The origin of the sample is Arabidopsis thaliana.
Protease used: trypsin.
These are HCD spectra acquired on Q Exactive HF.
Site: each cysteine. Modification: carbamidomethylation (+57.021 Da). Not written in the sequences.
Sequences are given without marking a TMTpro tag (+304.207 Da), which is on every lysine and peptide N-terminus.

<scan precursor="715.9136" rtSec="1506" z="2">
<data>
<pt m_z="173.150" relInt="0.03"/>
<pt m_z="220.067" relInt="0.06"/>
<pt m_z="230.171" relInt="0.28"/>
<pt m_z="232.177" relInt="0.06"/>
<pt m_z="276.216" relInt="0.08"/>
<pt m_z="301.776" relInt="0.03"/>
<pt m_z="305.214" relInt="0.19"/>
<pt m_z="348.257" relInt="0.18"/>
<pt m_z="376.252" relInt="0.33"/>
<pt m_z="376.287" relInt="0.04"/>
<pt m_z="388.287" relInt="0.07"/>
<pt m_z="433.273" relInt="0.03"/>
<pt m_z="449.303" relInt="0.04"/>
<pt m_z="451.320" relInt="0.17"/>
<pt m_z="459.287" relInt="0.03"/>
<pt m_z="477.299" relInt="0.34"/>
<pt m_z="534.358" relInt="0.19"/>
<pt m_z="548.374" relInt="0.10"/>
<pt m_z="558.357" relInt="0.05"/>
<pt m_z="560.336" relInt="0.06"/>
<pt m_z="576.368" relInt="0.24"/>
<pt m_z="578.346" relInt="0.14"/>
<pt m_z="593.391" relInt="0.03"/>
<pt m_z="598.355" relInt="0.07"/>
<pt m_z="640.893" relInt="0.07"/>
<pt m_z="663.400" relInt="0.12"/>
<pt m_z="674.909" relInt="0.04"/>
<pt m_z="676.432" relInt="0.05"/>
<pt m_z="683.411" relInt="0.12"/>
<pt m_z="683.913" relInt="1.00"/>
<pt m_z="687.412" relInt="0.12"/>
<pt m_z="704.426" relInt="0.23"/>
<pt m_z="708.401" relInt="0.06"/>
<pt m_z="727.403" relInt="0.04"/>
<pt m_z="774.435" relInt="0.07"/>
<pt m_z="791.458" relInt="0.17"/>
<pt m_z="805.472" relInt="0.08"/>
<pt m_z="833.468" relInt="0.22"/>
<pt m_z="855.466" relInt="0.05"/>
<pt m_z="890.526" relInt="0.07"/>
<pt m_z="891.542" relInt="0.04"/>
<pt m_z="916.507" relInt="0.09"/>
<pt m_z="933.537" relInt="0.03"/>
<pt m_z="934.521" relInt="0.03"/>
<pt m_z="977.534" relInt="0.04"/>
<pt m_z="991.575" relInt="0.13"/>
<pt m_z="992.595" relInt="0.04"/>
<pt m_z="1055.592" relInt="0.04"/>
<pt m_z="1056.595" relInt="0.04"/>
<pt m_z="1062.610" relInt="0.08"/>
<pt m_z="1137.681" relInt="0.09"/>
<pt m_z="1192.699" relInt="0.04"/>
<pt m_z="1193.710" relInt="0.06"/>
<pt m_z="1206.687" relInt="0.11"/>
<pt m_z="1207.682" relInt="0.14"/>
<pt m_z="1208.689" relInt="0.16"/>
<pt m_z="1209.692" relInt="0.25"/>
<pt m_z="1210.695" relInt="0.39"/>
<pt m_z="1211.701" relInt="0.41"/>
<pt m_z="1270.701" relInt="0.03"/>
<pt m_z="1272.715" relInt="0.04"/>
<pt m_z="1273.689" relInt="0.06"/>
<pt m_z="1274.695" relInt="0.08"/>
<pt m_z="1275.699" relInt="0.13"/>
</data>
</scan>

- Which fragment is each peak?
  451.320 = y1+ +K, 598.355 = y2+ +M[+15.9949], 727.403 = y3+ +E, 376.252 = b1+ +A, 477.299 = b2+ +T, 576.368 = b3+ +V, 704.426 = b4+ +Q, 833.468 = b5+ +E, 534.358 = y2-CH4SO+, 663.400 = y3-CH4SO+, 791.458 = y4-CH4SO+, 890.526 = y5-CH4SO+, 991.575 = y6-CH4SO+, 459.287 = b2-H2O+, 558.357 = b3-H2O+, 916.507 = b6-CH4SO+, 348.257 = a1+, 449.303 = a2+, 548.374 = a3+, 676.432 = a4+, 805.472 = a5+, 683.913 = p-CH4SO++, 305.214 = cleaved tag

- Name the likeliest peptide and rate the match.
  ATVQEM[+15.9949]K
Reliability: almost certain, 99%

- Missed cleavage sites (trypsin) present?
  Missed sites: 0.

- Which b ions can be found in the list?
  b1, b2, b3, b4 and b5.

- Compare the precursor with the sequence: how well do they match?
  The mass error is +2.1 ppm, as the calculated m/z is 715.9121.

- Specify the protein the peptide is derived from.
  Thylakoid lumenal 29 kDa protein, chloroplastic (TL29, P82281), residues 250 to 256 (not unique: other genes encoding it, 2).